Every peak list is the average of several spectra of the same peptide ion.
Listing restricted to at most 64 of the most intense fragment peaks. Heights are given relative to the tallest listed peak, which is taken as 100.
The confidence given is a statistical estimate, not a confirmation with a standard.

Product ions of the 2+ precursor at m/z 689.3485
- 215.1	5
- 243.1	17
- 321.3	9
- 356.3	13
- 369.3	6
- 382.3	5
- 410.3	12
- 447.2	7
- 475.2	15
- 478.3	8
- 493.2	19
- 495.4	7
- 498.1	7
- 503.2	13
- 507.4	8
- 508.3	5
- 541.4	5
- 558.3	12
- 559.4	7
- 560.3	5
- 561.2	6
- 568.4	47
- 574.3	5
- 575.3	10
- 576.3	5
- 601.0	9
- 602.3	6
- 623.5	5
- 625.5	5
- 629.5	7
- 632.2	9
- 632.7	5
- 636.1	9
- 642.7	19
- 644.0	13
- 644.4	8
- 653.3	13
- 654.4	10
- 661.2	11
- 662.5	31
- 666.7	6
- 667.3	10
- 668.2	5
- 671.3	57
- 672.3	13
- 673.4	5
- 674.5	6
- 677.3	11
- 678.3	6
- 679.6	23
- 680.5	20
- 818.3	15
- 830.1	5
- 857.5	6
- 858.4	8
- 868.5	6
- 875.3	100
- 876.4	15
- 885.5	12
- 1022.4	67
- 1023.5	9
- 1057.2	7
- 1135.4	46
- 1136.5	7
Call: LELFGEPVGDSSK - confident
Elemental formula: C61H96N14O22
Monoisotopic mass: 1376.6824 Da
Backbone bonds with an ion: 7 of 12
From protein: Thioredoxin-like protein 1 (txl1, Q9USR1)
Position in protein: 270-282
Taxon: Schizosaccharomyces pombe
Peaks accounted for:
- 215.1	5 a2
- 243.1	17 b2
- 321.3	9 y3
- 356.3	13 b3
- 369.3	6 none
- 382.3	5 none
- 410.3	12 none
- 447.2	7 none
- 475.2	15 a4
- 478.3	8 none
- 493.2	19 y5
- 495.4	7 none
- 498.1	7 none
- 503.2	13 b4
- 507.4	8 none
- 508.3	5 none
- 541.4	5 none
- 558.3	12 none
- 559.4	7 none
- 560.3	5 none
- 561.2	6 none
- 568.4	47 y11²⁺
- 574.3	5 y6-H2O
- 575.3	10 none
- 576.3	5 none
- 601.0	9 none
- 602.3	6 none
- 623.5	5 none
- 625.5	5 none
- 629.5	7 none
- 632.2	9 none
- 632.7	5 y12²⁺
- 636.1	9 none
- 642.7	19 none
- 644.0	13 none
- 644.4	8 none
- 653.3	13 none
- 654.4	10 none
- 661.2	11 none
- 662.5	31 none
- 666.7	6 none
- 667.3	10 none
- 668.2	5 none
- 671.3	57 b6-H2O
- 672.3	13 b6-H2O isotope
- 673.4	5 none
- 674.5	6 none
- 677.3	11 none
- 678.3	6 none
- 679.6	23 none
- 680.5	20 none
- 818.3	15 y8
- 830.1	5 none
- 857.5	6 none
- 858.4	8 y9-NH3
- 868.5	6 none
- 875.3	100 y9
- 876.4	15 y9 isotope
- 885.5	12 b8
- 1022.4	67 y10
- 1023.5	9 y10 isotope
- 1057.2	7 none
- 1135.4	46 y11
- 1136.5	7 y11 isotope

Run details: Sample source (organism): Schizosaccharomyces pombe. Peptide fragmentation: CID. MS2 resolution: low (0.5 m/z tolerance).